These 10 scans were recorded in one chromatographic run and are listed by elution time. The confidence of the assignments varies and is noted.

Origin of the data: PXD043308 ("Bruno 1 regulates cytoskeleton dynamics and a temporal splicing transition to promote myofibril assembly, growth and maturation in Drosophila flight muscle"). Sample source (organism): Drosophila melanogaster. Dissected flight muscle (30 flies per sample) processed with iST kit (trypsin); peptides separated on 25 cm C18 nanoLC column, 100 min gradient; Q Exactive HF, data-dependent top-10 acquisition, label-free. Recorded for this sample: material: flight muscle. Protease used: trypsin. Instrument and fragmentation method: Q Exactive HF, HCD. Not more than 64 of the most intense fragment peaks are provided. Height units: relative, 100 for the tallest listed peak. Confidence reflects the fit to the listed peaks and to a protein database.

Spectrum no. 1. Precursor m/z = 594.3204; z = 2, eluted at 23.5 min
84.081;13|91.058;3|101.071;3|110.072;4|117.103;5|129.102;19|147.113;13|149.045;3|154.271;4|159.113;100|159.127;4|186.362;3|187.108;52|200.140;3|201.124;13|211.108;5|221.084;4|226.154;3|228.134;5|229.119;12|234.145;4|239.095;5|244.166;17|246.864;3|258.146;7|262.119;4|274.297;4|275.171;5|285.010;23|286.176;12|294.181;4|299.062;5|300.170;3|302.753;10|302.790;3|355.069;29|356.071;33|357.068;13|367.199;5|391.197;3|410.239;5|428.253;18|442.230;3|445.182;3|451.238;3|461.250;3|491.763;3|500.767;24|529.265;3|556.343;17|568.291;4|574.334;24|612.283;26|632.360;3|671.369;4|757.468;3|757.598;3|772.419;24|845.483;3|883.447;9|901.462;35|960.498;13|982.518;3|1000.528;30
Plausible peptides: {"SVVETDKPSPK picked at isotope +1": "99%"}
Calculated mass: 1185.6241 Da; Intensity explained: 60%; Taxon: Drosophila melanogaster; Neutral mass: 1186.626 Da (M+1 peak); Order not fixed by the main ion series: S1-V2, P8-S9
What each peak is: [(147.113, "y1 +K"), (244.166, "y2 +P"), (428.253, "y4 +PS"), (556.343, "y5 +K"), (671.369, "y6 +D"), (772.419, "y7 +T"), (901.462, "y8 +E"), (451.238, "y8++"), (1000.528, "y9 +V"), (500.767, "y9++"), (187.108, "b2 +SV"), (286.176, "b3 +V"), (129.102, "y1-H2O"), (226.154, "y2-H2O"), (410.239, "y4-H2O"), (883.447, "y8-H2O"), (442.230, "y8-H2O++"), (982.518, "y9-H2O"), (491.763, "y9-H2O++"), (159.113, "a2"), (201.124, "int. VE-CO"), (211.108, "int. VE-H2O"), (229.119, "int. VE"), (84.081, "imm K-NH3")]

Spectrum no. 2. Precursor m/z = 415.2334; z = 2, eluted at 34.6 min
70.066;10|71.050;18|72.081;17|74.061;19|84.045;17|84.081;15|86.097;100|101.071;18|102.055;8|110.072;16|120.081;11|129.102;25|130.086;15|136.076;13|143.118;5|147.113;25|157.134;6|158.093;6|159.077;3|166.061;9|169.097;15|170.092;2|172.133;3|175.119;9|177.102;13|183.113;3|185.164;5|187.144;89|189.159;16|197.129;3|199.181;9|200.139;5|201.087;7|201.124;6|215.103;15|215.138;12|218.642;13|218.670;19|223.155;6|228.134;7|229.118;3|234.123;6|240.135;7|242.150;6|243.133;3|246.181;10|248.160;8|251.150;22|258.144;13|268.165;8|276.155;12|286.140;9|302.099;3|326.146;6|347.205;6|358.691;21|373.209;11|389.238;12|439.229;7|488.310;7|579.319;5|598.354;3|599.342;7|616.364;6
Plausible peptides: {"LHLSMTK": "45%"}
Neutral mass: 828.452 Da
What each peak is: [(147.113, "y1 +K"), (248.160, "y2 +T"), (579.319, "y5 +LSM"), (358.691, "y6++ +H"), (251.150, "b2 +LH"), (129.102, "y1-H2O"), (130.086, "y1-NH3"), (223.155, "a2"), (74.061, "imm T"), (84.081, "imm K-NH3"), (86.097, "imm L/I"), (110.072, "imm H")]

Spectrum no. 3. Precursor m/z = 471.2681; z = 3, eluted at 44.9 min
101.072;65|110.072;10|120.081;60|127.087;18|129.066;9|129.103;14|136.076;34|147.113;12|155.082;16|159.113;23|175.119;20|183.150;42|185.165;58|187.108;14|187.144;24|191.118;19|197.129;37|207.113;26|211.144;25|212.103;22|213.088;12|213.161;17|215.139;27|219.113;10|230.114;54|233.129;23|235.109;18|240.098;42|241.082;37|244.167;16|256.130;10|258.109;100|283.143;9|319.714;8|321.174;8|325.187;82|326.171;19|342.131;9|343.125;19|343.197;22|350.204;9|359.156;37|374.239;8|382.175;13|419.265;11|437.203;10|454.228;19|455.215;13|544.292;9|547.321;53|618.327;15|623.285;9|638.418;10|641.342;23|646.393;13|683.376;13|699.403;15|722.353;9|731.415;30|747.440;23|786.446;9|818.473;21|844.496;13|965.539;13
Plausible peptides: {"VIAYFATVGASK(cam)K": "70%"}
Neutral mass: 1410.782 Da
What each peak is: [(147.113, "y1 +K"), (419.265, "y3 +SK(cam)"), (547.321, "y5 +GA"), (646.393, "y6 +V"), (747.440, "y7 +T"), (818.473, "y8 +A"), (965.539, "y9 +F"), (213.161, "b2 +VI"), (129.103, "y1-H2O"), (185.165, "a2"), (382.175, "int. AYF"), (120.081, "imm F"), (136.076, "imm Y")]

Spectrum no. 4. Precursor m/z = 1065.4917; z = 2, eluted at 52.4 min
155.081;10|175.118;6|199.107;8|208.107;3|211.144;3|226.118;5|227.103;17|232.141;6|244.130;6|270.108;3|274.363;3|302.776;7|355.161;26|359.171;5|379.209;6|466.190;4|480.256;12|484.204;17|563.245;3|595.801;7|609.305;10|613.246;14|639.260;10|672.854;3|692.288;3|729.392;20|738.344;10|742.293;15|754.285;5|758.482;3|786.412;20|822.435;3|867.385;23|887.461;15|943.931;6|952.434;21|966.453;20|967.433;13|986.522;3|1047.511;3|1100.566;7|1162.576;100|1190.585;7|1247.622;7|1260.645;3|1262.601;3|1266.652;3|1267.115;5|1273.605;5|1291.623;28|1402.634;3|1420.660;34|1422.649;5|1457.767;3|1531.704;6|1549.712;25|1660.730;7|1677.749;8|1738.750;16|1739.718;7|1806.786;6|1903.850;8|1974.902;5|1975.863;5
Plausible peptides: {"GPAPEQEEEPVVEEETFGR picked at isotope +1": "99%"}
Calculated mass: 2127.9597 Da; Intensity explained: 71%; Neutral mass: 2128.969 Da (M+1 peak); Order not fixed by the main ion series: G1-P2, P10-V11
What each peak is: [(175.118, "y1 +R"), (232.141, "y2 +G"), (379.209, "y3 +F"), (480.256, "y4 +T"), (609.305, "y5 +E"), (738.344, "y6 +E"), (867.385, "y7 +E"), (966.453, "y8 +V"), (1162.576, "y10 +PV"), (1291.623, "y11 +E"), (1420.660, "y12 +E"), (1549.712, "y13 +E"), (1677.749, "y14 +Q"), (1806.786, "y15 +E"), (1903.850, "y16 +P"), (952.434, "y16++"), (1974.902, "y17 +A"), (155.081, "b2 +GP"), (226.118, "b3 +A"), (1262.601, "b12"), (1047.511, "y9-H2O"), (1273.605, "y11-H2O"), (1402.634, "y12-H2O"), (1531.704, "y13-H2O"), (1660.730, "y14-NH3"), (943.931, "y16-NH3++"), (208.107, "b3-H2O"), (563.245, "b6-NH3"), (692.288, "b7-NH3"), (199.107, "int. PE-CO"), (227.103, "int. PE"), (355.161, "int. PEQ"), (484.204, "int. PEQE"), (613.246, "int. PEQEE"), (742.293, "int. PEQEEE")]

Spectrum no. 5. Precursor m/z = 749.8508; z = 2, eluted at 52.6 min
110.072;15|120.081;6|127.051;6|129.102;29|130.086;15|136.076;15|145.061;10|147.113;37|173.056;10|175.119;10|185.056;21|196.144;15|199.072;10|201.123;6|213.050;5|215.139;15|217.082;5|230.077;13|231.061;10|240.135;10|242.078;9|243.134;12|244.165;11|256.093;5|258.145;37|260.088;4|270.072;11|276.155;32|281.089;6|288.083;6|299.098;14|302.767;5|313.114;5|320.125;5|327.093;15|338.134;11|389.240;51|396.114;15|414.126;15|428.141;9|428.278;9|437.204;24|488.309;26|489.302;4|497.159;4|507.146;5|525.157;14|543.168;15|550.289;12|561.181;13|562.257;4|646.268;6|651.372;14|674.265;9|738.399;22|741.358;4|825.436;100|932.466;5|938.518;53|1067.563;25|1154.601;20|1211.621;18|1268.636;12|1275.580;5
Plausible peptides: {"DN(deam)GGSEISSYVIEK": "95%"}
Calculated mass: 1497.6835 Da; Intensity explained: 77%; Taxon: Drosophila melanogaster; Neutral mass: 1497.687 Da; Order not fixed by the main ion series: D1-N2
What each peak is: [(147.113, "y1 +K"), (276.155, "y2 +E"), (389.240, "y3 +I"), (488.309, "y4 +V"), (651.372, "y5 +Y"), (738.399, "y6 +S"), (825.436, "y7 +S"), (938.518, "y8 +I"), (1067.563, "y9 +E"), (1154.601, "y10 +S"), (1211.621, "y11 +G"), (1268.636, "y12 +G"), (231.061, "b2 +DN(deam)"), (288.083, "b3 +G"), (561.181, "b6 +GSE"), (674.265, "b7 +I"), (129.102, "y1-H2O"), (130.086, "y1-NH3"), (258.145, "y2-H2O"), (213.050, "b2-H2O"), (270.072, "b3-H2O"), (327.093, "b4-H2O"), (414.126, "b5-H2O"), (543.168, "b6-H2O"), (260.088, "a3"), (646.268, "a7"), (127.051, "int. GS-H2O"), (145.061, "int. GS"), (173.056, "int. N(deam)G"), (199.072, "int. SE-H2O"), (201.123, "int. IS"), (215.139, "int. EI-CO"), (217.082, "int. SE"), (230.077, "int. N(deam)GG"), (243.134, "int. EI"), (320.125, "int. SSY-H2O"), (338.134, "int. SSY"), (437.204, "int. SSYV"), (136.076, "imm Y")]

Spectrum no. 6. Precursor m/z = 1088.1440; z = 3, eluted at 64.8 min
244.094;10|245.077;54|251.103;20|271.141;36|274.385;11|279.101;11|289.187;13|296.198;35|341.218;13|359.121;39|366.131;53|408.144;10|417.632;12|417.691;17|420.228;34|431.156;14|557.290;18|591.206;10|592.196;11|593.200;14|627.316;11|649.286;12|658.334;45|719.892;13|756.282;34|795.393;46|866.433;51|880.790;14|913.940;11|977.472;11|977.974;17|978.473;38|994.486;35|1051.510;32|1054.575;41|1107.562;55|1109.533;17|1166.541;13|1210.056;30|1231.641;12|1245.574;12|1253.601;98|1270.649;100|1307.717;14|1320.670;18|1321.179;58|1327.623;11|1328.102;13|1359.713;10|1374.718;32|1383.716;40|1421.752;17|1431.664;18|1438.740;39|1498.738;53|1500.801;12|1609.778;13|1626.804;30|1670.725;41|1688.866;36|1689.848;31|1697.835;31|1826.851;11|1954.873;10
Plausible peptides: {"SYDENFSSDDFGAEAQDIYIQAHTHMAAK picked at isotope +1": "99%"}
Calculated mass: 3260.3993 Da; Intensity explained: 62%; Taxon: Drosophila melanogaster; Neutral mass: 3261.410 Da (M+1 peak); Order not fixed by the main ion series: S1-Y2, E4-F6, G12-A13, A27-K29
What each peak is: [(289.187, "y3 +AAK"), (420.228, "y4 +M"), (557.290, "y5 +H"), (658.334, "y6 +T"), (795.393, "y7 +H"), (866.433, "y8 +A"), (994.486, "y9 +Q"), (1107.562, "y10 +I"), (1270.649, "y11 +Y"), (1383.716, "y12 +I"), (1498.738, "y13 +D"), (1626.804, "y14 +Q"), (1697.835, "y15 +A"), (913.940, "y16++ +E"), (977.974, "y18++ +GA"), (1051.510, "y19++ +F"), (1166.541, "y21++ +DD"), (1210.056, "y22++ +S"), (251.103, "b2 +SY"), (366.131, "b3 +D"), (756.282, "b6 +ENF"), (977.472, "y9-NH3"), (1253.601, "y11-NH3"), (627.316, "y11-NH3++"), (1609.778, "y14-NH3"), (591.206, "b5-H2O"), (592.196, "b5-NH3"), (244.094, "int. EN"), (245.077, "int. DE"), (359.121, "int. DEN"), (593.200, "b5-NH3 isotope"), (978.473, "y18++ isotope")]

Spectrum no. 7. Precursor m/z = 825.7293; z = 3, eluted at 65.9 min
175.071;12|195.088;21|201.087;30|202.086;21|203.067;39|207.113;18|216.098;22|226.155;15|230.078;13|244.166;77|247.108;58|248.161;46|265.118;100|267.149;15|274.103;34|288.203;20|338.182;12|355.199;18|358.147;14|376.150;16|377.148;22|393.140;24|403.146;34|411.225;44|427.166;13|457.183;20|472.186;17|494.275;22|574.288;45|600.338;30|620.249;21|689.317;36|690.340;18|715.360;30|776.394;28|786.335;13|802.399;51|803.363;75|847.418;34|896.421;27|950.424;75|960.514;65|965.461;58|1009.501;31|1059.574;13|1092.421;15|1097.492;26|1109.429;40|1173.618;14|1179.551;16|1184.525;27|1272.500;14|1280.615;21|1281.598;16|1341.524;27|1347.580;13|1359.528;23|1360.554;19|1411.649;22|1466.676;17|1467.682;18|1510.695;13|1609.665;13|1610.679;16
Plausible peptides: {"SDAELGVSHLWTDVYSN(deam)NLEPK": "90%", "SDAELGVSHLWTDVYSNN(deam)LEPK": "5%"}
Same sequence; the site is what is uncertain.
Calculated mass: 2474.1601 Da; Intensity explained: 32%; Taxon: Drosophila melanogaster; Neutral mass: 2474.166 Da; Order not fixed by the main ion series: S1-D2, L5-H9, N18-E20, P21-K22
What each peak is (top candidate): [(244.166, "y2 +PK"), (600.338, "y5 +NLE"), (715.360, "y6 +N(deam)"), (802.399, "y7 +S"), (965.461, "y8 +Y"), (1179.551, "y10 +DV"), (1280.615, "y11 +T"), (1466.676, "y12 +W"), (203.067, "b2 +SD"), (274.103, "b3 +A"), (403.146, "b4 +E"), (896.421, "b9"), (1009.501, "b10 +L"), (1411.649, "b13 +WTD"), (1510.695, "b14 +V"), (226.155, "y2-H2O"), (355.199, "y3-H2O"), (175.071, "a2"), (338.182, "int. SHL"), (1467.682, "y12 isotope")]

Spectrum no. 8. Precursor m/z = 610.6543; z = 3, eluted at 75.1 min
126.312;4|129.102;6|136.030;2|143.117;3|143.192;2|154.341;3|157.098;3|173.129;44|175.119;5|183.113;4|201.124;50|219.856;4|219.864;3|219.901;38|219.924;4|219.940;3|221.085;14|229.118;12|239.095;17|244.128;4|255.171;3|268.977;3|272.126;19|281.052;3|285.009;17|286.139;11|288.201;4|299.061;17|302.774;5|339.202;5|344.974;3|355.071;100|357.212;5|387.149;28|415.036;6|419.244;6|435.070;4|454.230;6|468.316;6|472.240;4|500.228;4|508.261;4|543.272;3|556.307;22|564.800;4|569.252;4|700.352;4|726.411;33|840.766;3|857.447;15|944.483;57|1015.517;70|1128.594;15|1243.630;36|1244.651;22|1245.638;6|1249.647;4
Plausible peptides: {"ISIDGVDIASMGLHMLR picked at isotope +2": "99%"}
Calculated mass: 1826.9383 Da; Intensity explained: 58%; Taxon: Drosophila melanogaster; Neutral mass: 1828.941 Da (M+2 peak); Order not fixed by the main ion series: I1-S2, I3-V6, G12-L13
What each peak is: [(175.119, "y1 +R"), (288.201, "y2 +L"), (419.244, "y3 +M"), (556.307, "y4 +H"), (726.411, "y6 +GL"), (857.447, "y7 +M"), (944.483, "y8 +S"), (1015.517, "y9 +A"), (508.261, "y9++"), (1128.594, "y10 +I"), (564.800, "y10++"), (1243.630, "y11 +D"), (201.124, "b2 +IS"), (700.352, "b7"), (183.113, "b2-H2O"), (173.129, "a2"), (129.102, "int. GV-CO"), (157.098, "int. GV"), (229.118, "int. ID"), (272.126, "int. DGV"), (286.139, "int. IDG"), (387.149, "int. DGVD")]

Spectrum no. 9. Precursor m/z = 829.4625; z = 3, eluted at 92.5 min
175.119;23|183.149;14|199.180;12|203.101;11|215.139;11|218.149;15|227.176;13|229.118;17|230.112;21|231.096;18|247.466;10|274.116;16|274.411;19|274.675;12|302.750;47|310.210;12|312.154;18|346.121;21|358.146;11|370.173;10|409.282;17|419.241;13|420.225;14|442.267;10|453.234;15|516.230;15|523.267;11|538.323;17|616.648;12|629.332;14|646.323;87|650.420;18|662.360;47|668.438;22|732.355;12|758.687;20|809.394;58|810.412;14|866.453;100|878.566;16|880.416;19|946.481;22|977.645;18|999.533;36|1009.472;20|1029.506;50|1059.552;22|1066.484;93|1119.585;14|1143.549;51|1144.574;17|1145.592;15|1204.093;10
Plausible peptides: {"LLTQLVPIVVETLGEAYPEMAAK picked at isotope +1": "99%"}
Calculated mass: 2484.3549 Da; Intensity explained: 37%; Taxon: Drosophila melanogaster; Neutral mass: 2485.366 Da (M+1 peak); Order not fixed by the main ion series: T3-V6, P7-I8, V10-L13, P18-E19, M20-A21, A22-K23
What each peak is: [(218.149, "y2 +AK"), (420.225, "y4 +MA"), (646.323, "y6 +PE"), (809.394, "y7 +Y"), (880.416, "y8 +A"), (1009.472, "y9 +E"), (1066.484, "y10 +G"), (227.176, "b2 +LL"), (668.438, "b6"), (878.566, "b8 +PI"), (977.645, "b9 +V"), (310.210, "b3-H2O"), (650.420, "b6-H2O"), (199.180, "a2"), (409.282, "int. VPIV"), (442.267, "int. TQLV"), (538.323, "int. PIVVE")]

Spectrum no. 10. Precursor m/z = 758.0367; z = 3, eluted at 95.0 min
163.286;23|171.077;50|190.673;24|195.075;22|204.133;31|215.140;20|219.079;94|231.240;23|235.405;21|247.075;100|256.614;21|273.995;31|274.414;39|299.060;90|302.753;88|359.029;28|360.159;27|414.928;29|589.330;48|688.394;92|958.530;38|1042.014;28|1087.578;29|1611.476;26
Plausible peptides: {"DMITMM(ox)LSMLEGNVVNGTIGK picked at isotope +2": "30%", "DMITM(ox)MLSMLEGNVVNGTIGK picked at isotope +2": "30%", "DMITMMLSM(ox)LEGNVVNGTIGK picked at isotope +2": "25%"}
Same sequence; the site is what is uncertain.
Neutral mass: 2271.088 Da (M+2 peak)
What each peak is (top candidate): [(204.133, "y2 +GK"), (589.330, "y6"), (688.394, "y7 +V"), (958.530, "y10 +GNV"), (1087.578, "y11 +E"), (247.075, "b2 +DM"), (360.159, "b3 +I"), (219.079, "a2"), (215.140, "int. IT")]